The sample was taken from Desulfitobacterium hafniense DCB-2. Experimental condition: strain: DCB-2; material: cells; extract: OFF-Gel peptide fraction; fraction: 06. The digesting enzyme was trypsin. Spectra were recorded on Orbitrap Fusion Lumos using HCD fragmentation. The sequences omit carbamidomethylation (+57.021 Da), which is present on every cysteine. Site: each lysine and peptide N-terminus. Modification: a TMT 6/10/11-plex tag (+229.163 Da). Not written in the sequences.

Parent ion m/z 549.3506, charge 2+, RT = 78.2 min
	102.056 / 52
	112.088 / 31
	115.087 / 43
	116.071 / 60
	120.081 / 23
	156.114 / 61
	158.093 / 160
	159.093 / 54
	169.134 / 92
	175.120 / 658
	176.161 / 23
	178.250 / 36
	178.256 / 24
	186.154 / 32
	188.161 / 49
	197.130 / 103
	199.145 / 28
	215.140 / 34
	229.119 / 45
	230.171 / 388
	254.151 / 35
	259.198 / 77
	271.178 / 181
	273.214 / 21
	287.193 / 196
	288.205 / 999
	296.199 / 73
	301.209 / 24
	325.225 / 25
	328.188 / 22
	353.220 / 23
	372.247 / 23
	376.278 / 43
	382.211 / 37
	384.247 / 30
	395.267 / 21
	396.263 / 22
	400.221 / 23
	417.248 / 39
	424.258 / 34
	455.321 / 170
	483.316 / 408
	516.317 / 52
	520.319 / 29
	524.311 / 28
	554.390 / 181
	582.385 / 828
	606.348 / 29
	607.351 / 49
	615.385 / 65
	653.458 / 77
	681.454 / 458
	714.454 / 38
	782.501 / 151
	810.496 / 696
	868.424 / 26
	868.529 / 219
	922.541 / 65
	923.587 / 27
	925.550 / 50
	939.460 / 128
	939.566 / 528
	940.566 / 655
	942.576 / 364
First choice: GPVVVEIR
Probability: 99%
Also possible: n/a
Modifications: only the fixed ones | Molecular formula: C47[13C]4H89N12[15N]O13 | Precursor error: +5.4 ppm | Cleavages seen: 7 of 7 | Organism: Desulfitobacterium hafniense | Neutral mass: 1096.687 Da | Stretches of unproven order: none
Fragment annotation: 102.06 imm E | 112.09 imm R-NH3 | 158.09 y1-NH3 | 169.13 internal PV-CO | 175.12 y1 | 197.13 internal PV | 199.15 internal VV | 229.12 internal VE | 230.17 tag ion | 259.20 a1 | 271.18 y2-NH3 | 287.19 b1 | 288.21 y2 | 296.20 internal PVV | 328.19 internal VVE | 384.25 b2 | 395.27 internal PVVV | 400.22 y3-NH3 | 417.25 y3 | 455.32 a3 | 483.32 b3 | 516.32 y4 | 524.31 internal PVVVE | 554.39 a4 | 582.39 b4 | 615.39 y5 | 653.46 a5 | 681.45 b5 | 714.45 y6 | 782.50 a6 | 810.50 b6 | 923.59 b7